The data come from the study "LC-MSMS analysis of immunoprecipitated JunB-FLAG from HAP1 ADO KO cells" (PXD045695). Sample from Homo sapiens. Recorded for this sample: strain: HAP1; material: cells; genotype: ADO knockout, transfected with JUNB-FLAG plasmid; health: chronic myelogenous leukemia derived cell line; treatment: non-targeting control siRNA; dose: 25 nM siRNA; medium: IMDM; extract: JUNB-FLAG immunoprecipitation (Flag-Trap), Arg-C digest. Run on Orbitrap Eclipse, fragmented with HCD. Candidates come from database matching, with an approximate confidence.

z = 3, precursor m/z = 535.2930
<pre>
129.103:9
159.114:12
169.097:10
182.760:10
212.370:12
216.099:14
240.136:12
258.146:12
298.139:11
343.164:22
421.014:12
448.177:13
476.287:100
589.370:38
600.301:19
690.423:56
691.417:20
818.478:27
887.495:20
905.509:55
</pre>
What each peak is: a2 159.114 | b2-18 169.097 | int(SQ) 216.099 | b3-18 240.136 | b3 258.146 | int(VDQ) 343.164 | y4 476.287 | y5 589.370 | b6 600.301 | y6 690.423 | y7 818.478 | y8-18 887.495 | y8 905.509
Shortlist:
1. VSAVDQVSQTISLTR (prob. 0.99)
PTMs: none
Chemical formula: C67H118N20O25
Calculated mass: 1602.8577 Da
Precursor mass error: -0.3 ppm
Cleavages seen: 7 of 14
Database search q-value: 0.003
Protein: Enhancer of mRNA-decapping protein 3 (EDC3, Q96F86)
Residues: 25-39
Protein's organism: Homo sapiens
Residues whose order the peaks leave open: V1-A3, V4-Q6, S12-R15